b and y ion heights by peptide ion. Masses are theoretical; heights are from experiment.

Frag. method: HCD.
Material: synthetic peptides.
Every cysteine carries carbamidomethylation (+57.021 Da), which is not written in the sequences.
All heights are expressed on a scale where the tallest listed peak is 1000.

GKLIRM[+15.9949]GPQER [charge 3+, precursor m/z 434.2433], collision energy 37
• 175.119  1000 y_1
• 186.124  923 b_2
• 299.208  231 b_3
• 304.162  154 y_2
• 432.220  154 y_3
• 445.219  154 y_7²⁺
• 501.761  461 y_8²⁺
• 529.273  385 y_4
• 558.303  846 y_9²⁺
• 586.294  692 y_5

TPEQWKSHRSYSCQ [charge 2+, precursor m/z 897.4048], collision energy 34
• 147.076  210 y_1
• 199.108  290 b_2
• 328.150  230 b_3
• 456.209  360 b_4
• 642.288  100 b_5
• 733.833  110 y_11²⁺
• 800.336  270 y_6
• 846.881  510 y_13²⁺
• 937.394  340 y_7
• 1024.427  1000 y_8
• 1152.521  640 y_9
• 1338.601  460 y_10
• 1466.659  220 y_11
• 1595.702  220 y_12

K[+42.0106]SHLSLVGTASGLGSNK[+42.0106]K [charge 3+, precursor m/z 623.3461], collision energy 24
• 147.113  100 y_1
• 258.145  90 b_2
• 317.218  30 y_2
• 344.703  40 y_6²⁺
• 373.214  40 y_7²⁺
• 404.240  90 b_7²⁺
• 416.730  100 y_8²⁺
• 431.261  40 y_3
• 432.751  80 b_8²⁺
• 452.248  40 y_9²⁺
• 483.274  230 b_9²⁺
• 518.293  170 y_4
• 518.793  160 b_10²⁺
• 531.283  40 y_11²⁺
• 562.309  140 b_11²⁺
• 575.315  1000 y_5
• 590.820  120 b_12²⁺
• 675.872  30 b_14²⁺
• 688.399  210 y_6
• 708.404  130 b_6
• 745.420  560 y_7
• 807.472  320 b_7
• 832.452  620 y_8
• 861.463  40 b_17²⁺
• 864.494  150 b_8
• 903.489  140 y_9
• 965.541  90 b_9
• 1036.579  100 b_10
• 1061.559  40 y_11
• 1180.632  110 b_12

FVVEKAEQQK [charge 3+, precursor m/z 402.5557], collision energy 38
• 147.113  280 y_1
• 247.144  140 b_2
• 275.171  230 y_2
• 346.213  50 b_3
• 366.206  150 y_6²⁺
• 403.230  180 y_3
• 430.727  60 y_7²⁺
• 475.255  50 b_4
• 532.273  300 y_4
• 603.310  1000 y_5
• 731.405  550 y_6
• 860.447  350 y_7

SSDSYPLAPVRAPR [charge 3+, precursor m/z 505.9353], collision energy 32
• 175.071  80 b_2
• 175.119  20 y_1
• 290.098  50 b_3
• 348.219  30 y_6²⁺
• 377.130  30 b_4
• 383.738  40 y_7²⁺
• 440.280  40 y_8²⁺
• 488.806  1000 y_9²⁺
• 570.338  170 y_10²⁺
• 613.854  310 y_11²⁺
• 671.367  330 y_12²⁺
• 695.431  30 y_6
• 714.883  50 y_13²⁺

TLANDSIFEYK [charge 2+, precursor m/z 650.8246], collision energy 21
• 147.113  60 y_1
• 215.139  810 b_2
• 286.176  200 b_3
• 310.176  150 y_2
• 400.219  50 b_4
• 439.219  80 y_3
• 515.246  60 b_5
• 543.759  140 y_9²⁺
• 586.287  130 y_4
• 600.301  90 y_10²⁺
• 602.278  10 b_6
• 699.371  40 y_5
• 715.362  20 b_7
• 786.403  100 y_6
• 862.430  10 b_8
• 901.430  110 y_7
• 991.473  20 b_9
• 1015.473  260 y_8
• 1086.510  1000 y_9

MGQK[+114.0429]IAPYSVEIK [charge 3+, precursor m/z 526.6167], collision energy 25
• 147.113  20 y_1
• 189.069  20 b_2
• 260.197  70 y_2
• 280.136  20 b_4²⁺
• 317.128  50 b_3
• 336.679  50 b_5²⁺
• 372.197  120 b_6²⁺
• 389.239  20 y_3
• 418.232  790 y_7²⁺
• 420.723  30 b_7²⁺
• 453.750  130 y_8²⁺
• 488.308  20 y_4
• 502.255  20 b_8²⁺
• 559.266  120 b_4
• 575.340  170 y_5
• 595.305  20 b_10²⁺
• 672.350  200 b_5
• 695.390  10 y_11²⁺
• 723.901  30 y_12²⁺
• 738.403  190 y_6
• 743.387  310 b_6
• 835.456  1000 y_7
• 906.493  130 y_8